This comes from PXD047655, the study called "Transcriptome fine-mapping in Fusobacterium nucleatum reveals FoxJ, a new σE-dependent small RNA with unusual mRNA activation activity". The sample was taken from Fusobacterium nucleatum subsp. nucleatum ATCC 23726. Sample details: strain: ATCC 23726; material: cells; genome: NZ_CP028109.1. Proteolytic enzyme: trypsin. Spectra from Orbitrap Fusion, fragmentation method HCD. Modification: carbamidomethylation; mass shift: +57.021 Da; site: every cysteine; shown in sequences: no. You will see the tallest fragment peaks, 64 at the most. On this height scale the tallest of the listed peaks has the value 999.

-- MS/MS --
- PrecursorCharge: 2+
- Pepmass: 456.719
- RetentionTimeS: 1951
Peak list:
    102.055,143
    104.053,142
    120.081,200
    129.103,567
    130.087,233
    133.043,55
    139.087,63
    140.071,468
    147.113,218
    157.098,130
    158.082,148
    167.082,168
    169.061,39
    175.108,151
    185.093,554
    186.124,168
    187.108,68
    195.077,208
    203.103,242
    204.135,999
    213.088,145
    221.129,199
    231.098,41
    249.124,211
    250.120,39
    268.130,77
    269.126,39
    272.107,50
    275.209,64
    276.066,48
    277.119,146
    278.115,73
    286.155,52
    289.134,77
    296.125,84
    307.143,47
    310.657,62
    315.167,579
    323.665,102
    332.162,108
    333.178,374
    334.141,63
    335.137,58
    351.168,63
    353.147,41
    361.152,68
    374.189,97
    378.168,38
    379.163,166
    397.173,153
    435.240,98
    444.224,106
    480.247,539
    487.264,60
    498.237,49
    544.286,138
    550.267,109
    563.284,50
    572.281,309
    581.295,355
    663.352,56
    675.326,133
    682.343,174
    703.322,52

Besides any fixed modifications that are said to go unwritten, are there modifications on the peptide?
No.

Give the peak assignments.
{"147.113": "y1", "204.135": "y2", "333.178": "y3", "480.247": "y4", "581.295": "y5", "682.343": "y6", "231.098": "b2", "129.103": "y1-H2O", "130.087": "y1-NH3", "186.124": "y2-H2O", "187.108": "y2-NH3", "315.167": "y3-H2O", "563.284": "y5-H2O", "213.088": "b2-H2O", "102.055": "a1", "203.103": "a2", "221.129": "internal-TF-CO", "249.124": "internal-TF", "277.119": "internal-FE", "334.141": "internal-FEG", "378.168": "internal-TFE", "120.081": "imm(F)"}

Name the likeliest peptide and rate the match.
ETTTFEGK
Confidence: confident, 99%
Probable second peptide in the scan: ERTGAGMLDCKK (3+), giving y2 275.209, y3 435.240, b4 444.224, y4 550.267, b6 572.281, y5 663.352, b7 703.322